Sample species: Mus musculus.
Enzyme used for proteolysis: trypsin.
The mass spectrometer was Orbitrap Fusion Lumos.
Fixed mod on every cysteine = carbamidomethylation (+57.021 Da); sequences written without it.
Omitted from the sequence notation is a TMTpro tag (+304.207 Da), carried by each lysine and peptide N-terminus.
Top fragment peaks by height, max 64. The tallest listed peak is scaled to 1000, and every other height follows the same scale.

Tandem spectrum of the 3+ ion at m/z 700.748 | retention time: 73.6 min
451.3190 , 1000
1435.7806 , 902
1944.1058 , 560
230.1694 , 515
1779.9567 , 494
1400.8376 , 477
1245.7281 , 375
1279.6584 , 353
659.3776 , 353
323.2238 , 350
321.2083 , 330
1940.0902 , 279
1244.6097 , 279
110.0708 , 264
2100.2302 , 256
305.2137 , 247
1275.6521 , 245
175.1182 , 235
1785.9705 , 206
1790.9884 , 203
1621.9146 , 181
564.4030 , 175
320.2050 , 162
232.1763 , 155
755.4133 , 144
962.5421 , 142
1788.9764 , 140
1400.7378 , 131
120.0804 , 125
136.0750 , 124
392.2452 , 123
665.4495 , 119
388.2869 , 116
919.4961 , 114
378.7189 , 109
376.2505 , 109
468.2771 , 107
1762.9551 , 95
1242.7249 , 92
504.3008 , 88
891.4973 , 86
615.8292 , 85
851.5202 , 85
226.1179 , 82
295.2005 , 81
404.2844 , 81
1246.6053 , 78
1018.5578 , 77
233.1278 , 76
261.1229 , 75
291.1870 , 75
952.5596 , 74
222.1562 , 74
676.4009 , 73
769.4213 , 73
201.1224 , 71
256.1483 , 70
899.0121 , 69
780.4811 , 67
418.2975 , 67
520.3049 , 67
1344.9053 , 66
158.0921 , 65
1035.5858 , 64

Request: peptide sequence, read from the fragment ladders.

The precursor is at m/z 700.748, its charge is 3+, and its neutral mass is 2099.222 Da.

The y-ion series, read from the C-terminus, with a start of 19.018 (water plus a proton):
y1 451.3190: +432.3012 = K(+304.21)
y2 564.4030: +113.0840 = L/I
y3 665.4495: +101.0465 = T
y4 780.4811: +115.0316 = D
y5 851.5202: +71.0391 = A
y6 952.5596: +101.0394 = T
Beyond the last y ion, up to the whole peptide (MH+): 1147.67 = a gap, not read here

Reading the b ions from the N-terminus, with a proton (1.007) as the start:
b1 392.2452: +391.2379 = S with the terminal +304.21
b2 520.3049: +128.0597 = Q
b3 676.4009: +156.0960 = R
b(n) 1035.5858: +359.1849 = a gap, not read here
b(n) 1435.7806: +400.1948 = a gap, not read here
Delta mass, final b ion to full peptide (MH+ minus water): 646.44 = a gap, not read here

Across the two ladders, b 1035.5858 to the complement of y 952.5596: 113.09 = L/I

These steps get as far as SQR(359.1849 Da)LTADTLK, leaving the gaps open. I and L are not distinguished.

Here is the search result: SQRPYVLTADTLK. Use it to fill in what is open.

The gap of 359.1849 is PYV, calculated 359.185.
Calculated mass 2099.224 Da; observed 2099.222 Da.

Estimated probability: 99%
Ion assignments:
136.0750	Y immonium
305.2137	whole tag
378.7189	b4-17(2+)
392.2452	b1
451.3190	y1
520.3049	b2
564.4030	y2
659.3776	b3-17
665.4495	y3
676.4009	b3
780.4811	y4
851.5202	y5
919.4961	b5-17
952.5596	y6
1018.5578	b6-17
1035.5858	b6
1435.7806	b10
2100.2302	precursor